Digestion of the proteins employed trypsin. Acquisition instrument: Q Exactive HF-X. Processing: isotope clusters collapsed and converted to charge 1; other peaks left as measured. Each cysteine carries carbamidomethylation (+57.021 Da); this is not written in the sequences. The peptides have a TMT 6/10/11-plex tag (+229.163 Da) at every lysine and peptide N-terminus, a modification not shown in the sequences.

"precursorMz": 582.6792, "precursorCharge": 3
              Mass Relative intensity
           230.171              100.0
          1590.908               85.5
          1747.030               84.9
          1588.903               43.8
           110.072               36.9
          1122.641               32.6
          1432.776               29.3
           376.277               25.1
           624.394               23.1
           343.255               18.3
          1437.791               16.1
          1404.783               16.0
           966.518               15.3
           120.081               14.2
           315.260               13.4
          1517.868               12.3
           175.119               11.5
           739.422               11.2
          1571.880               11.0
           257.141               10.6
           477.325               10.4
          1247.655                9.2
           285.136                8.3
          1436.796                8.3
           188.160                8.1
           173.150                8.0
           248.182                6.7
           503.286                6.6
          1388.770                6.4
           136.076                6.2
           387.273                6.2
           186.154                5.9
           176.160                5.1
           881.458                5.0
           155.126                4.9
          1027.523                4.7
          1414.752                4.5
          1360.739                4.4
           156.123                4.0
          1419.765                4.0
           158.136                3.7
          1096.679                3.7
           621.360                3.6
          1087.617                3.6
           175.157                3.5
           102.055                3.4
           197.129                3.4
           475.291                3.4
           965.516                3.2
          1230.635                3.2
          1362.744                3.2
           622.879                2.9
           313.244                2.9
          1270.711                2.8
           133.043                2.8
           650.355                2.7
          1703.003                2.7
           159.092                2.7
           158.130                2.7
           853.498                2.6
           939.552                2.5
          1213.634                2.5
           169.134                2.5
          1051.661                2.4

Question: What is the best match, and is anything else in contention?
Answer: LCFKDFTK
Certainty: 0.99

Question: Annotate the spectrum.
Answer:
immonium F: 120.081
immonium C(cam): 133.043
tag ion: 230.171
a1: 315.260
b1: 343.255
y1: 376.277
a2: 475.291
y2: 477.325
b2: 503.286
y3: 624.394
b3: 650.355
y4: 739.422
y5: 1096.679
b5: 1122.641

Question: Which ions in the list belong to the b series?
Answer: b1, b2, b3 and b5.

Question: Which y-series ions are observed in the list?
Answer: y1, y2, y3, y4 and y5.

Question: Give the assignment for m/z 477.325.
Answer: The annotation at m/z 477.325 is y2, which stands for the last 2 residues (TK), charge 1+.